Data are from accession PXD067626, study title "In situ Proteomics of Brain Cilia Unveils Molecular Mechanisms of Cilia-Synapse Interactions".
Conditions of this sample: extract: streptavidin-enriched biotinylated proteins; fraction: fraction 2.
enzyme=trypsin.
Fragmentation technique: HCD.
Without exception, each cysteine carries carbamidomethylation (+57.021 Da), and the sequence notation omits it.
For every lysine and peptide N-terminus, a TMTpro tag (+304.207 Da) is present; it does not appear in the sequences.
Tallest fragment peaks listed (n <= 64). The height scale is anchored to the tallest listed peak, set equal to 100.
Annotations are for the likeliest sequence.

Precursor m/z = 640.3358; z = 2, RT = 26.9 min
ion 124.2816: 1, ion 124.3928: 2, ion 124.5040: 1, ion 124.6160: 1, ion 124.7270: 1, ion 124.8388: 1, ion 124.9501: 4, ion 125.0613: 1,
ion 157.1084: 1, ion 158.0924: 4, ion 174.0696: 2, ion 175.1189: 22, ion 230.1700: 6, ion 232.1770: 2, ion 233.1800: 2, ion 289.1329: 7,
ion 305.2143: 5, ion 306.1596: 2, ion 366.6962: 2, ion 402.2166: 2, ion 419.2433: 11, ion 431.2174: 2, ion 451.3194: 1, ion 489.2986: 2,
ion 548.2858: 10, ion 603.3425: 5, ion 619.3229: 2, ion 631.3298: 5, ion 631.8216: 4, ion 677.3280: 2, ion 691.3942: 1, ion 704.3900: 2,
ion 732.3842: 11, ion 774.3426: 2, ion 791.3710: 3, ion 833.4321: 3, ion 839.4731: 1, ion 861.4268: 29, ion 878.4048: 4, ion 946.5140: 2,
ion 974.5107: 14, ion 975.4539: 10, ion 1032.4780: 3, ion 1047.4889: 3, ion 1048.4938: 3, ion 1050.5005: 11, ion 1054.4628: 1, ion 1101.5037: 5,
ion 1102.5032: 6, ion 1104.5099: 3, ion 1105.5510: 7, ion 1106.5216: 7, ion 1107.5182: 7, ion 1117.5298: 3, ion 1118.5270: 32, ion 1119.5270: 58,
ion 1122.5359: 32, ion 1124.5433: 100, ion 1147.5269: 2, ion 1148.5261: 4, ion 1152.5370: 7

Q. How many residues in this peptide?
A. Residues: 8.

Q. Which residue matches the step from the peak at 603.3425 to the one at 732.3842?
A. Observed 129.0417, residue mass 129.0426, matched to glutamate (E).

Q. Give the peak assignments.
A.
175.1189,y1 +R
306.1596,y2 +M
419.2433,y3 +I
548.2858,y4 +E
677.3280,y5 +E
791.3710,y6 +N
878.4048,y7 +S
489.2986,b2 +PS
603.3425,b3 +N
732.3842,b4 +E
861.4268,b5 +E
974.5107,b6 +I
1105.5510,b7 +M
157.1084,y1-H2O
158.0924,y1-NH3
289.1329,y2-NH3
402.2166,y3-NH3
774.3426,y6-NH3
704.3900,a4
833.4321,a5
946.5140,a6
631.3298,prec-H2O++
631.8216,prec-NH3++
305.2143,whole tag

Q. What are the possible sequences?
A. PSNEEIMR - very high

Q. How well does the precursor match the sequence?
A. Error in ppm: +0.6 (calculated m/z 640.3354).

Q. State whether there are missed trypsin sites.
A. None present.